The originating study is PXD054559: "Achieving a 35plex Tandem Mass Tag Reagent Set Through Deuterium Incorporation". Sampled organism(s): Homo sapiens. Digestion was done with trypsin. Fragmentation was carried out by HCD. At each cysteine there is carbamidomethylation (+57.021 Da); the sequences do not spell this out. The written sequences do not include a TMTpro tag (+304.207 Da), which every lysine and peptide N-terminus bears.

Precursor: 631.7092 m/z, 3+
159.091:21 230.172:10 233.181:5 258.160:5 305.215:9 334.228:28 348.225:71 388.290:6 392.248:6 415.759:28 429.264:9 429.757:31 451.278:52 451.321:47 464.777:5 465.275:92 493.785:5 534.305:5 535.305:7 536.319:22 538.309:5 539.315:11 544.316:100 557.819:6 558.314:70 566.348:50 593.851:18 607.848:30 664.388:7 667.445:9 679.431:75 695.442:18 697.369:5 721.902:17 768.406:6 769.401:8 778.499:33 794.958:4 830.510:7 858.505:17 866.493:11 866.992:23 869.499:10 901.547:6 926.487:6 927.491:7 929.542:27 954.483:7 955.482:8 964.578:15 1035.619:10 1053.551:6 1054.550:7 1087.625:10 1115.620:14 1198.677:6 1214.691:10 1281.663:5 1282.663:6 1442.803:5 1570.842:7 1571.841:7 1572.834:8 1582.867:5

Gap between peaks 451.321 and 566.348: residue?
Spacing 115.027 -> asparagine (N) with deamidation, residue mass 115.027.

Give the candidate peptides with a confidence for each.
  KCMSVLN(deam)K (fairly high)

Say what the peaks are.
451.321 -> y1, 566.348 -> y2, 679.431 -> y3, 778.499 -> y4, 1115.620 -> b4, 558.314 -> b4²⁺, 1214.691 -> b5, 607.848 -> b5²⁺, 664.388 -> b6²⁺, 1442.803 -> b7, 721.902 -> b7²⁺, 1087.625 -> a4, 305.215 -> intact tag